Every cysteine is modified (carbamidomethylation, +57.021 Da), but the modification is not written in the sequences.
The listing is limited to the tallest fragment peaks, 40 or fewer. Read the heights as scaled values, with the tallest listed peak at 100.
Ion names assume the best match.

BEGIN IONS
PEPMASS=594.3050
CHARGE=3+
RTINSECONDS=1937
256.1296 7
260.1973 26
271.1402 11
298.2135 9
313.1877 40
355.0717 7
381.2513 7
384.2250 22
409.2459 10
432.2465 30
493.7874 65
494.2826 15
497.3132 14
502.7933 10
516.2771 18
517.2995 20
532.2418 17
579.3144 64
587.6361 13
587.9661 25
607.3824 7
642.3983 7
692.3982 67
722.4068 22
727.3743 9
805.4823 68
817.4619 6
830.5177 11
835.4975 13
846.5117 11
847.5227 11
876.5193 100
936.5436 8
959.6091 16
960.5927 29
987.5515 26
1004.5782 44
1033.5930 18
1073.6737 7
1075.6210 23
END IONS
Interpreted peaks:
y7-H2O^2+: 409.2459
y9^2+: 517.2995
y5: 607.3824
y6: 722.4068
y7: 835.4975
y8: 936.5436
y9: 1033.5930
Assignment: DTPASFEPTLDYVVVK (confidence 0.90)
Modified residues: none | Molecular formula: C82H125N17O27 | Monoisotopic mass: 1779.8931 Da | Intensity explained: 11% | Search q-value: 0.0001 | Organism: Myxococcus xanthus | Measured neutral mass: 1779.893 Da

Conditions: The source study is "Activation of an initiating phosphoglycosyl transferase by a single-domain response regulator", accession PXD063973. Sample species: Myxococcus xanthus DK 1622. Protease: trypsin. MS instrument: Orbitrap Exploris 480 | fragmentation: HCD.